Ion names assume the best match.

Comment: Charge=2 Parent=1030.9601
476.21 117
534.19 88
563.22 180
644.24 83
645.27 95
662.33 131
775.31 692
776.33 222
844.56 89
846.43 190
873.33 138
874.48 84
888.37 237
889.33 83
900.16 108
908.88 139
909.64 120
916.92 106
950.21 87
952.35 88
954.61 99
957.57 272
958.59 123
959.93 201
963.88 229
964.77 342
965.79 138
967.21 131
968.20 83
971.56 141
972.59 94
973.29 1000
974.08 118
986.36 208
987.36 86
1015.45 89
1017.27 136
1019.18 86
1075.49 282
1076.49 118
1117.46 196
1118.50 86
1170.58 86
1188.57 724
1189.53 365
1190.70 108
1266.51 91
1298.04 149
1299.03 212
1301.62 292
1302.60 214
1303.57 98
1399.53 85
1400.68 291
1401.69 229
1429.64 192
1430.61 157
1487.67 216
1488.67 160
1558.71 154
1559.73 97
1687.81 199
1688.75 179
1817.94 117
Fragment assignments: y4 534.19, y5 +Q 662.33, y7 +AL 846.43, y9 +TQ 1075.49, y10 +I 1188.57, y11 +D 1303.57, y12 +P 1400.68, b7 873.33, b8 +I 986.36, b12 1399.53, y5-17 645.27, y10-18 1170.58, b4-18 476.21, b5-98 563.22, b8-98 888.37, b10-98 1117.46, b12-98 1301.62, b13-98 1429.64, b14-98 1558.71, b15-98 1687.81, b15-98^2 844.56, b16-98^2 908.88, b5-17 or y5-18 644.24, y6 or b7-98 775.31, b7 13C 874.48, b8-98 13C 889.33, b8 13C 987.36, y9 13C 1076.49, b10-98 13C 1118.50, y10 13C 1189.53, b12-98 13C 1302.60, y12 13C 1401.69, b13-98 13C 1430.61, b14-98 13C 1559.73, b15-98 13C 1688.75
Candidate sequences: {"RSYSS[Phospho]PDITQALQEEEK": "uncertain, 40%", "RSYS[Phospho]SPDITQALQEEEK": "outside chance, 35%", "RS[Phospho]YSSPDITQALQEEEK": "outside chance, 25%"}
Measured neutral mass: 2059.906 Da

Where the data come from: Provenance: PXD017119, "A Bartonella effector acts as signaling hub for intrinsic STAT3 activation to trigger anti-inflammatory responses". Sample: Mus musculus. Conditions of this sample: strain: JAWS II; extract: TiO2 phosphopeptide enrichment. The measurements were made on LTQ Orbitrap Elite. The fragment scans are low resolution (about ±0.5 m/z).